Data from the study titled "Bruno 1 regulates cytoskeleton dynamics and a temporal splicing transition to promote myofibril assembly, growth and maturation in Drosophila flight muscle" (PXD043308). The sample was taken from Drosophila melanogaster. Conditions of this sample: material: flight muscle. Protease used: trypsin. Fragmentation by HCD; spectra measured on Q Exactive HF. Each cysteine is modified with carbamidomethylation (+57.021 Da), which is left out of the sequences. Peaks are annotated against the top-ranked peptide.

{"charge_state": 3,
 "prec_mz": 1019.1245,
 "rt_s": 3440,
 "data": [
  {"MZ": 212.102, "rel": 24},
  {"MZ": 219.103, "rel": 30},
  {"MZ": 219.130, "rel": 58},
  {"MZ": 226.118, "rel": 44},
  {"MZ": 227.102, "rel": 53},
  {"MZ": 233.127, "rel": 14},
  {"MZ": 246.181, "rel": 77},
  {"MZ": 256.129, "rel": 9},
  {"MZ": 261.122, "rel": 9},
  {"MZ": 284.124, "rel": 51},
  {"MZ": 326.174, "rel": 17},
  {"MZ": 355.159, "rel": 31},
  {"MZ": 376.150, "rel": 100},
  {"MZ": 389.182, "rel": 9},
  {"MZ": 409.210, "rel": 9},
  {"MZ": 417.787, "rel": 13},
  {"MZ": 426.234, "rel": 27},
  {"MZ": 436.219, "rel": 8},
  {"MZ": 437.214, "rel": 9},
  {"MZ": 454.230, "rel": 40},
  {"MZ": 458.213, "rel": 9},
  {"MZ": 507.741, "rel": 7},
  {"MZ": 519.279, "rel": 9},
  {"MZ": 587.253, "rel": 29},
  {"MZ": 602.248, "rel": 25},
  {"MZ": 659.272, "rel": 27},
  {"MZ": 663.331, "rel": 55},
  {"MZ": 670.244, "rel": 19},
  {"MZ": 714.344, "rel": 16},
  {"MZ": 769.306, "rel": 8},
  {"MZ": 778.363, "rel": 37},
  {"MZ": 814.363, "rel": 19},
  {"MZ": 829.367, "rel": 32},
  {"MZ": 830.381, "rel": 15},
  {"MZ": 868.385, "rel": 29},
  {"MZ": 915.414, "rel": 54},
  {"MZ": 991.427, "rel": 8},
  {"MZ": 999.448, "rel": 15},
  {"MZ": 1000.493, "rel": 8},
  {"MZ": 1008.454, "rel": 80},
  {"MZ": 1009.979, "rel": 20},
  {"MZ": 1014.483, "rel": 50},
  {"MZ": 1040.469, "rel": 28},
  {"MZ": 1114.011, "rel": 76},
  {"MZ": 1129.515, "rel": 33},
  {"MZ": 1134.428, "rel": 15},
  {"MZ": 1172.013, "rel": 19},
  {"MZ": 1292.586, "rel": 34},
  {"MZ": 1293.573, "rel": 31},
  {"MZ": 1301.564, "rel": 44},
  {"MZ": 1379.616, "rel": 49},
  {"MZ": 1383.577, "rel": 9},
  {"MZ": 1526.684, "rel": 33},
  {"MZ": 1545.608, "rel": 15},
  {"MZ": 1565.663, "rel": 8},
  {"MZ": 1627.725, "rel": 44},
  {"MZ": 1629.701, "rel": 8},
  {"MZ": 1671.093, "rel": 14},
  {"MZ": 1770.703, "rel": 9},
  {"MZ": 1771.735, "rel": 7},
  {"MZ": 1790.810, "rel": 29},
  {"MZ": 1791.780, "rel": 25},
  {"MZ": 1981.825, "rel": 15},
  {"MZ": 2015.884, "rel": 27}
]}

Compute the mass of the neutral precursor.
3054.352 Da = 3 × (m/z − 1.00728).

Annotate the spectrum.
246.181 y2 | 519.279 y5 | 663.331 y7 | 778.363 y8 | 915.414 y9 | 458.213 y9^2 | 1014.483 y10 | 507.741 y10^2 | 1129.515 y11 | 1292.586 y12 | 1379.616 y13 | 1526.684 y14 | 1627.725 y15 | 814.363 y15^2 | 1790.810 y16 | 2015.884 y18 | 1008.454 y18^2 | 1114.011 y20^2 | 1301.564 y23^2 | 454.230 b5 | 714.344 b7 | 829.367 b8 | 1040.469 b10 | 999.448 y18-H2O^2 | 436.219 b5-H2O | 426.234 a5 | 212.102 internal PN | 226.118 internal PQ | 227.102 internal PE | 233.127 internal PY-CO | 261.122 internal PY | 284.124 internal GPE | 355.159 internal AGPE | 376.150 internal PYD | 389.182 internal PQY | 437.214 internal PNPQ | 602.248 internal PEPYD

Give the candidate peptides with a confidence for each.
VAGPEPYDPNPQYTFSYDVHDGSTGDVK
Match confidence: 99%
Not ruled out: none found

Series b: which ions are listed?
b5, b7, b8 and b10.

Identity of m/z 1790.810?
At m/z 1790.810: y16, corresponding to the last 16 residues (YTFSYDVHDGSTGDVK), charge 1+.

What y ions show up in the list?
y2, y5, y7, y8, y9, y10, y11, y12, y13, y14, y15, y16, y18, y20 and y23.